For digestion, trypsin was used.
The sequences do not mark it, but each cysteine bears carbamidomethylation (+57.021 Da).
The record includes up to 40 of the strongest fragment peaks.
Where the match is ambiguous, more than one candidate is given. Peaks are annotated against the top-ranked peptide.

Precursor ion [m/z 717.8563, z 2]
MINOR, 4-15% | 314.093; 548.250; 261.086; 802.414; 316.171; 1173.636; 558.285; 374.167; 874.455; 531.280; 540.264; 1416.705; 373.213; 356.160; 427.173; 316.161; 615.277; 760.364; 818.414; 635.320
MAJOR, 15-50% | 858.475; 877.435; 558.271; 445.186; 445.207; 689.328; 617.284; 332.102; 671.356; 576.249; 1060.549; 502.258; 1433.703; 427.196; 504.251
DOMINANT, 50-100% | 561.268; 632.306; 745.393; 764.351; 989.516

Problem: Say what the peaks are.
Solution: 373.213 [y3 +PTR] | 502.258 [y4 +E] | 617.284 [y5 +D] | 764.351 [y6 +F] | 877.435 [y7 +I] | 332.102 [b3 +DSE] | 445.186 [b4 +I] | 558.271 [b5 +L] | 671.356 [b6 +I] | 374.167 [y6-NH3++] | 314.093 [b3-H2O] | 540.264 [b5-H2O]

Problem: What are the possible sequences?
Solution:
1. DSEILIFDEPTR: near certain, 98%
Looks chimeric with: EMLAMILAGGQGSR (2+), giving 261.086 [b2] | 445.207 [b4] | 504.251 [y5] | 561.268 [y6] | 576.249 [b5] | 632.306 [y7] | 689.328 [b6] | 745.393 [y8] | 802.414 [b7] | 858.475 [y9] | 989.516 [y10] | 1060.549 [y11] | 1173.636 [y12]